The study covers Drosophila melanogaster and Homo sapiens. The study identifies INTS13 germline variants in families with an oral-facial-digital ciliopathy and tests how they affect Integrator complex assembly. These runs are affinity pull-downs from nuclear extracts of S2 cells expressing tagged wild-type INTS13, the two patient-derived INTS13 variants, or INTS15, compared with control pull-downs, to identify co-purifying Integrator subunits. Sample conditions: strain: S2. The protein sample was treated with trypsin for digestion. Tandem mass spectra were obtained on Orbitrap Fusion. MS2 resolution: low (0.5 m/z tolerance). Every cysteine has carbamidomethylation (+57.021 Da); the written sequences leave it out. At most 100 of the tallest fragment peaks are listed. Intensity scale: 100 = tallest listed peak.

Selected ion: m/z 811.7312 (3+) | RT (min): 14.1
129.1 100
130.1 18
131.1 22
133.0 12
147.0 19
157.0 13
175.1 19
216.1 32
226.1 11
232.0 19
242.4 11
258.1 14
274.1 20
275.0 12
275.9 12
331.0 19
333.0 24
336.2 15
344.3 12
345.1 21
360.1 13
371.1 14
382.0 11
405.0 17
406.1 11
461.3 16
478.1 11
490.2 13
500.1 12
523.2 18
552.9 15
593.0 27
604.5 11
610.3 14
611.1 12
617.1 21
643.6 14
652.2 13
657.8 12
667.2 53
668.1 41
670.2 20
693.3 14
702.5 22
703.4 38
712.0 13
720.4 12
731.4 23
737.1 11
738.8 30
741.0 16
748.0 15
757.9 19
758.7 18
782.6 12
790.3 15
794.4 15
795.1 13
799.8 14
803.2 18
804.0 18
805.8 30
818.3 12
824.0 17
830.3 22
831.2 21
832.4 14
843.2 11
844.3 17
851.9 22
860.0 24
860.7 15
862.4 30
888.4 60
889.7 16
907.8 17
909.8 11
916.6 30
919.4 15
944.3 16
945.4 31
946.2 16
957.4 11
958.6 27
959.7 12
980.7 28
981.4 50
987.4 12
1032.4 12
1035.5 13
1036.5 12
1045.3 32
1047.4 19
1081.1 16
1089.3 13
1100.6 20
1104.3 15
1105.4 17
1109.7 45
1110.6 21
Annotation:
m/z 147.0: y1
m/z 333.0: y3
m/z 461.3: y4
m/z 703.4: y6
m/z 790.3: y7
m/z 919.4: y8
m/z 1047.4: y9
m/z 593.0: y10^2+
m/z 738.8: y12^2+
m/z 851.9: y14^2+
m/z 916.6: y15^2+
m/z 980.7: y16^2+
m/z 1045.3: y17^2+
m/z 1109.7: y18^2+
m/z 216.1: b2
m/z 345.1: b3
m/z 731.4: b6
m/z 844.3: b7
m/z 957.4: b8
m/z 757.9: b12^2+
m/z 129.1: y1-18
m/z 805.8: p-18^3+
Ranking:
* SKEEQELIYEHQESLEKGEK: 99%
PTMs: none; Elemental formula: C104H165N27O40; Calculated monoisotopic mass: 2432.1707 Da; Error: +0.4 ppm; Matched intensity: 31%; From protein: GEO12024p1 (Dmel\CG15019, Q9VZC8); Residues: 66-85; Precursor neutral mass: 2432.172 Da; Order not shown by the fragments: S1-K2, Y9-E10, L15-E16, G18-E19